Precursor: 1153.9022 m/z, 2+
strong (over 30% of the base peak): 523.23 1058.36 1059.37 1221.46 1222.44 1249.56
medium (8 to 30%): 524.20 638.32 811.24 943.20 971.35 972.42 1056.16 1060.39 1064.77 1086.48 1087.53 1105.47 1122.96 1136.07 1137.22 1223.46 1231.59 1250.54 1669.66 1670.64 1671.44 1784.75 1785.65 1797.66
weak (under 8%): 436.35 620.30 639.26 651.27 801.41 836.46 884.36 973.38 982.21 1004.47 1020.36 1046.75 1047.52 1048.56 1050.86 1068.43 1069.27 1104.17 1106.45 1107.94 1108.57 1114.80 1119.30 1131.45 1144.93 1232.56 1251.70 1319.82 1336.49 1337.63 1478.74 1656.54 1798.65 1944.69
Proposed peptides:
1) TTC(cam)FQPTC(triox)VYSC(cam)C(cam)QPSC(cam)C(cam) (prob. 85%)
Elemental formula: C89H135N25O35S6; Calculated mass: 2305.7877 Da; Error: +0.9 ppm; Backbone bonds with an ion: 10 of 17; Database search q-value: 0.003; Taxon: Homo sapiens; Observed mass: 2305.790 Da; Order not fixed by the main ion series: T1-C3, P6-T7, C8-V9, P15-C18
Peak assignments: 523.23 y4, 524.20 y4 M+1, 620.30 b5-H2O, 638.32 b5, 639.26 b5 M+1, 651.27 y5, 811.24 y6, 836.46 b7, 971.35 y7, 972.42 y7 M+1, 1058.36 y8, 1059.37 y8 M+1, 1068.43 b9-H2O, 1086.48 b9, 1087.53 b9 M+1, 1144.93 precursor-H2O^2+, 1221.46 y9, 1222.44 y9 M+1, 1231.59 b10-H2O, 1249.56 b10, 1250.54 b10 M+1, 1336.49 b11, 1337.63 b11 M+1, 1478.74 b12-H2O, 1656.54 b13, 1669.66 y13, 1670.64 y13 M+1, 1784.75 b14, 1785.65 b14 M+1, 1797.66 y14, 1798.65 y14 M+1, 1944.69 y15

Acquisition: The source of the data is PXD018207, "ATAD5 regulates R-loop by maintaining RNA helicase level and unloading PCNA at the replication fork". Species sampled: Homo sapiens. Peptides were generated by digestion with trypsin. These are CID spectra acquired on Orbitrap Fusion Lumos. The fragment scans are low resolution (about ±0.5 m/z).